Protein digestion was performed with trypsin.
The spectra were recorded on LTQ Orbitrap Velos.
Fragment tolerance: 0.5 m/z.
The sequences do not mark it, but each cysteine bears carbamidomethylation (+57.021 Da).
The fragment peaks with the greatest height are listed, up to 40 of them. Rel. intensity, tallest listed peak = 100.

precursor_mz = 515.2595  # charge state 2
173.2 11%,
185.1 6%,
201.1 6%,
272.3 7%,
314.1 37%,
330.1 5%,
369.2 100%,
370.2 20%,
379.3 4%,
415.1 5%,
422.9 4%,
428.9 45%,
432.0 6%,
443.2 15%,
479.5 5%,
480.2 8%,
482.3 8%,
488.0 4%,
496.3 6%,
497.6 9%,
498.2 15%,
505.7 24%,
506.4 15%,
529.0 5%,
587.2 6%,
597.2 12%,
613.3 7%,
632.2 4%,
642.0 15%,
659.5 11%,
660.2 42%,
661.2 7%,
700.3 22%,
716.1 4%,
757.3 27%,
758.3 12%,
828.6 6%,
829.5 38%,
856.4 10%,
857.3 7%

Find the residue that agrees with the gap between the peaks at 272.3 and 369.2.
Gap 96.9: proline (P), residue mass 97.1.

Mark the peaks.
y_2 = 272.3, y_3 = 369.2, y_5 = 587.2, y_7 = 829.5, b_2 = 201.1, b_3 = 314.1, b_4 = 443.2, b_6 = 661.2, b_7 = 758.3, a_2 = 173.2, prec-18^2 = 506.4, y_3+i = 370.2

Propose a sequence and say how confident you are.
* AELESMPPR - almost certain, 99%

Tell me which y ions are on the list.
y2, y3, y5 and y7.

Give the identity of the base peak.
The ion observed at m/z 369.2 is y_3. It represents the last 3 residues (PPR), charge 1+.

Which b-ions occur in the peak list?
b2, b3, b4, b6 and b7.

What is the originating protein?
Ubiquitin carboxyl-terminal hydrolase 44 (USP44, Q9H0E7), residues 203 to 211.